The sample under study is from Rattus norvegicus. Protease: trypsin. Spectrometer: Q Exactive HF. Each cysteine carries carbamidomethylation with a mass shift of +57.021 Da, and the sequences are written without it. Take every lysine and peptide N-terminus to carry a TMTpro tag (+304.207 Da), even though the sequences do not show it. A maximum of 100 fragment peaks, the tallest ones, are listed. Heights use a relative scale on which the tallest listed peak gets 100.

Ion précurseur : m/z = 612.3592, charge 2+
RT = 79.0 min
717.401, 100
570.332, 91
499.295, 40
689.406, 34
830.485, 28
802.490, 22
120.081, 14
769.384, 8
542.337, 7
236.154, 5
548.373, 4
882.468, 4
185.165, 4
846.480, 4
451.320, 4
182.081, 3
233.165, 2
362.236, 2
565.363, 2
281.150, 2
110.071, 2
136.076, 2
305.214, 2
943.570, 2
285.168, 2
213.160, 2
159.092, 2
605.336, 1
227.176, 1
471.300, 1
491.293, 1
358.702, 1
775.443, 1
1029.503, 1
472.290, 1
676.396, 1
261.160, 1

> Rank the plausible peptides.
  GHAFILVY (0.99)

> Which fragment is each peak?
110.071 = immonium H, 120.081 = immonium F, 136.076 = immonium Y, 182.081 = y1, 185.165 = int(LV-CO), 213.160 = int(LV), 227.176 = int(IL), 233.165 = int(FI-CO), 261.160 = int(FI), 281.150 = y2, 305.214 = intact tag, 362.236 = b1, 471.300 = a2, 472.290 = b6 2+, 499.295 = b2, 542.337 = a3, 570.332 = b3, 689.406 = a4, 717.401 = b4, 802.490 = a5, 830.485 = b5, 943.570 = b6

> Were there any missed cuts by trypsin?
The peptide contains none.

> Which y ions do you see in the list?
y1 and y2.

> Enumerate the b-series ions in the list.
b1, b2, b3, b4, b5 and b6.